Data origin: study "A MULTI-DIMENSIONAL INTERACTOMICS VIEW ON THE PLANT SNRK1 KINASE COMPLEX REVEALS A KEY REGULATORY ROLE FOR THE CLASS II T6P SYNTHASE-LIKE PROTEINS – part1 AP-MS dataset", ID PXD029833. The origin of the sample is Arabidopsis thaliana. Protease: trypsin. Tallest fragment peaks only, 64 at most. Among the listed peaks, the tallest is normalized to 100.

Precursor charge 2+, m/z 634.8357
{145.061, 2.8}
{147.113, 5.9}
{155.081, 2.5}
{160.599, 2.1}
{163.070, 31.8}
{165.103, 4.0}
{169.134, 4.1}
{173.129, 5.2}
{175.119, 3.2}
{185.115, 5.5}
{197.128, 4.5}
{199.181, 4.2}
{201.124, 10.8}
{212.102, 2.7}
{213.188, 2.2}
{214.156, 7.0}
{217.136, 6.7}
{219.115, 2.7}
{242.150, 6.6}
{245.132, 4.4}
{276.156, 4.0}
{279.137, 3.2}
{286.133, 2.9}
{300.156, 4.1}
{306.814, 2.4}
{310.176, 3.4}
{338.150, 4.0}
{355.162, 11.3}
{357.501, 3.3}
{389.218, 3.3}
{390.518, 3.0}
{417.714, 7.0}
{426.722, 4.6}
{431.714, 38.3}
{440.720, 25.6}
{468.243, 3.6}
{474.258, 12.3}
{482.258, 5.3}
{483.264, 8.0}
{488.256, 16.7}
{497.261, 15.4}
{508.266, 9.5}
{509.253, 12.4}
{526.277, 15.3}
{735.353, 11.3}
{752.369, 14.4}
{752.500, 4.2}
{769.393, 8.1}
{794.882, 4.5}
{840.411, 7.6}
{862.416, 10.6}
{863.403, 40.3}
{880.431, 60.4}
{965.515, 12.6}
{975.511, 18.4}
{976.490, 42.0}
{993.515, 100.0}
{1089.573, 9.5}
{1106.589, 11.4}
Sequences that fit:
- QLFHPEQLISG 99%
PTMs: none
Intensity explained: 79%
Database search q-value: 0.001
Measured neutral mass: 1267.657 Da
Order not shown by the fragments: Q1-L2, P5-E6, S10-G11
Fragment ions: 993.52 = b8, 880.43 = b7, 976.49 = b8-NH3, 863.40 = b7-NH3, 431.71 = b7-H2O^2, 163.07 = y2, 440.72 = b7^2, 975.51 = b8-H2O, 488.26 = b8-H2O^2, 497.26 = b8^2, 526.28 = b4, 752.37 = b6, 965.52 = a8, 509.25 = b4-NH3, 1106.59 = b9, 355.16 = internal PEQ, 735.35 = b6-NH3, 201.12 = internal IS, 862.42 = b7-H2O, 1089.57 = b9-NH3, 508.27 = b4-H2O, 214.16 = a2, 242.15 = b2, 173.13 = internal IS-CO, 276.16 = y3, 468.24 = internal PEQL, 389.22 = b3, 145.06 = y2-H2O